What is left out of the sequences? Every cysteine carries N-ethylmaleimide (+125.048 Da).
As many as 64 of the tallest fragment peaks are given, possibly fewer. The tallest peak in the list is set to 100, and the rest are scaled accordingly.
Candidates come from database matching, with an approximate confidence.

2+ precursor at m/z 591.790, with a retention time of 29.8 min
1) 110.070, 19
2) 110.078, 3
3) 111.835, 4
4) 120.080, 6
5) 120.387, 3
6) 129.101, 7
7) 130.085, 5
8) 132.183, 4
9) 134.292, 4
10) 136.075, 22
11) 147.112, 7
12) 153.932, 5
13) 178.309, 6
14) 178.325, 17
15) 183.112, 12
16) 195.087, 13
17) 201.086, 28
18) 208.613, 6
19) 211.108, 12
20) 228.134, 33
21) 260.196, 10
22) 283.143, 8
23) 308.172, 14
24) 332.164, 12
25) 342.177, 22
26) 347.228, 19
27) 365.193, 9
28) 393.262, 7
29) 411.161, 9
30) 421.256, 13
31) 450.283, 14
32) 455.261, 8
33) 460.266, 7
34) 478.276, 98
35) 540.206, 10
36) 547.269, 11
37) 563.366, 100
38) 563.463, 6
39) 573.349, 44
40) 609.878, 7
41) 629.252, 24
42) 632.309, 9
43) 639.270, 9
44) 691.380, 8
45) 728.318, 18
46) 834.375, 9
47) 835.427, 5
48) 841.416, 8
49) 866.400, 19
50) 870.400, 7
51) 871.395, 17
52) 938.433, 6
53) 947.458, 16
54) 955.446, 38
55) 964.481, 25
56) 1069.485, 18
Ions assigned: 629.25: y6; 728.32: y7 +V; 955.45: y9 +NL; 1069.49: y10 +N; 228.13: b2 +LN; 342.18: b3 +N; 455.26: b4 +L; 691.38: b6 +VH; 964.48: b9 +GSE; 547.27: b10++ +E; 201.09: y2-H2O; 211.11: b2-NH3; 947.46: b9-NH3; 411.16: int. HGSE; 110.07: H immonium
Possible peptides:
1. LNNLVHGSEEA 0.99
Modified residues: none; Explained intensity: 33%; Neutral mass: 1181.565 Da; Specificity: one end was not made by the enzyme; Residues the ladder does not order: G7-E9

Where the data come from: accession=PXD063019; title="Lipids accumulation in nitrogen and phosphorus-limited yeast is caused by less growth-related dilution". Organisms in this study: Yarrowia lipolytica and Rhodotorula toruloides. Experimental condition: strain: IFO0880; material: cells; method: label-free data-dependent acquisition, Orbitrap Fusion Lumos. Peptides were produced with trypsin as the protease. Fragmentation by HCD.